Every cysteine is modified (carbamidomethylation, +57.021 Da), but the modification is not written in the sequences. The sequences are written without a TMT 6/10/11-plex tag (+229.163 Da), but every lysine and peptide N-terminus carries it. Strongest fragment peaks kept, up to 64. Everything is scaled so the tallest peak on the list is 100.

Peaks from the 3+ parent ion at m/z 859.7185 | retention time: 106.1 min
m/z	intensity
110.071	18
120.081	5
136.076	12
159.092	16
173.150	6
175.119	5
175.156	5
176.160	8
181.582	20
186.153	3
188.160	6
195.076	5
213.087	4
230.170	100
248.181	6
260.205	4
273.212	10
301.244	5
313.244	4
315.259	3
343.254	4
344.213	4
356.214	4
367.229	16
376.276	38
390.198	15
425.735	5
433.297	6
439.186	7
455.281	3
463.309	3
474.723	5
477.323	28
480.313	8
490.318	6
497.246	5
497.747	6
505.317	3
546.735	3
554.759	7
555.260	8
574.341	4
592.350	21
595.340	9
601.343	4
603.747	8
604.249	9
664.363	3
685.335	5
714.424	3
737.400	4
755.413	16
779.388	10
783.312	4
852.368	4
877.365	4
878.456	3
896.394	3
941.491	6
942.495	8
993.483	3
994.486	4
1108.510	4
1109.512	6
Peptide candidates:
  HIDS[+79.9663]DVDDAETEWYDTK: 99%
PTMs: phosphorylation on S4 | Bond coverage: 10 of 16 | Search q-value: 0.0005 | From protein: Plasmodium RESA N-terminal domain-containing protein (PF3D7_1476300, Q8IK74) | Protein positions: 349-365 | Taxon: Plasmodium falciparum | Residues whose order the peaks leave open: S4-D5, V6-D8, A9-E12
Ion assignments: whole tag = 230.170 | y1 = 376.276 | y2 = 477.323 | y3 = 592.350 | immonium H = 110.071 | immonium W = 159.092 | b1 = 367.229 | y4 = 755.413 | b5-98^2 = 390.198 | immonium Y = 136.076 | b5-98 = 779.388 | b8^2 isotope = 604.249 | b3 = 595.340 | b8^2 = 603.747 | b8-98^2 isotope = 555.260 | b2 = 480.313 | b8-98^2 = 554.759 | b5^2 = 439.186 | b7-98^2 isotope = 497.747 | y5 = 941.491 | b7-98^2 = 497.246 | b7-98 isotope = 994.486 | b5 = 877.365 | b8-98 = 1108.510 | y4-18 = 737.400 | y3-18 = 574.341 | b7-98 = 993.483 | b4-98 = 664.363 | b6-98 = 878.456

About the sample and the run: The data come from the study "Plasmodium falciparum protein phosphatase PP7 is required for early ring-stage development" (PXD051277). The sample is from Plasmodium falciparum 3D7. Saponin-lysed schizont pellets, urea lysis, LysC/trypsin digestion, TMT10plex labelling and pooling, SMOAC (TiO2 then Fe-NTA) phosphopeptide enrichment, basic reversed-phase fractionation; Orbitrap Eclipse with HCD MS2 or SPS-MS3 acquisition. Sample details: strain: 3D7 DiCre PP7-HA:loxP; material: schizonts (saponin-lysed parasite pellet); medium: RPMI 1640 with Albumax II in human erythrocytes; extract: SMOAC phosphopeptide enrichment, basic reversed-phase fractionation; tmt channels: vehicle (DMSO) vs rapamycin-induced PP7 disruption, 5 each; fraction: fraction 4. The proteins had been digested by trypsin. The measurements used Orbitrap Eclipse as the mass spectrometer and HCD for fragmentation.